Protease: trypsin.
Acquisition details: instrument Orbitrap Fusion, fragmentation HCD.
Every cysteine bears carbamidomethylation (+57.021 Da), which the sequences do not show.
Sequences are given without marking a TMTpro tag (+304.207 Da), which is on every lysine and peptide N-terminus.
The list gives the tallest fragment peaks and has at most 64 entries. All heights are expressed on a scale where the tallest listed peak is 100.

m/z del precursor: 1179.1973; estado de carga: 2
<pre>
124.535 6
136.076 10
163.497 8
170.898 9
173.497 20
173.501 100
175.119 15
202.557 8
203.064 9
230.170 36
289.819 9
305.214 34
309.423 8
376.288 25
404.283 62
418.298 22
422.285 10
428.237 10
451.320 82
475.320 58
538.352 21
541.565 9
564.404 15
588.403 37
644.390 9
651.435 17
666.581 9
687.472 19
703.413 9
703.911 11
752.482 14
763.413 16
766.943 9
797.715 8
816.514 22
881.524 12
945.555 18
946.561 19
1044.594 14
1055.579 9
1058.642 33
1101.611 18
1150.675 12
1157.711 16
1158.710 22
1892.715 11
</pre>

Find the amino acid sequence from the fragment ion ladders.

For precursor m/z 1179.1973 and charge 2+: neutral mass 2356.380 Da.

Here is the y series, read from the C-terminus and starting from water plus a proton (19.018):
y1 451.320: +432.302 = K(+304.21)
y2 564.404: +113.084 = L/I
y3 651.435: +87.031 = S
y4 752.482: +101.047 = T
y5 881.524: +129.042 = E
y6 1044.594: +163.070 = Y
y7 1101.611: +57.017 = G
Whole peptide (MH+) minus the last y ion: 1255.78 = a gap of unknown composition

b ions in order from the N-terminus, measured from a proton (1.007):
b1 404.283: +403.276 = V with the terminal +304.21
b2 475.320: +71.037 = A
b3 588.403: +113.083 = L/I
b4 687.472: +99.069 = V
b5 816.514: +129.042 = E
b6 945.555: +129.041 = E
b7 1058.642: +113.087 = L/I
b8 1157.711: +99.069 = V

Between the cleavages of b 1157.711 and y 1101.611, by the precursor mass: 99.07 = V

Match = VAIVEELVVGYETSLK, mass (calc.) = 2356.375 Da. The masses do not tell L from I, so that choice is not read from the ladders.

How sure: very strong, 99%
Fragment annotation:
* 451.320 = y1
* 404.283 = b1
* 475.320 = b2
* 588.403 = b3
* 305.214 = tag ion
* 1058.642 = b7
* 376.288 = a1
* 816.514 = b5
* 1158.710 = b8 13C
* 687.472 = b4
* 946.561 = b6 13C
* 1101.611 = y7
* 945.555 = b6
* 651.435 = y3
* 1157.711 = b8
* 564.404 = y2
* 1044.594 = y6
* 752.482 = y4
* 881.524 = y5
* 136.076 = Imm-Y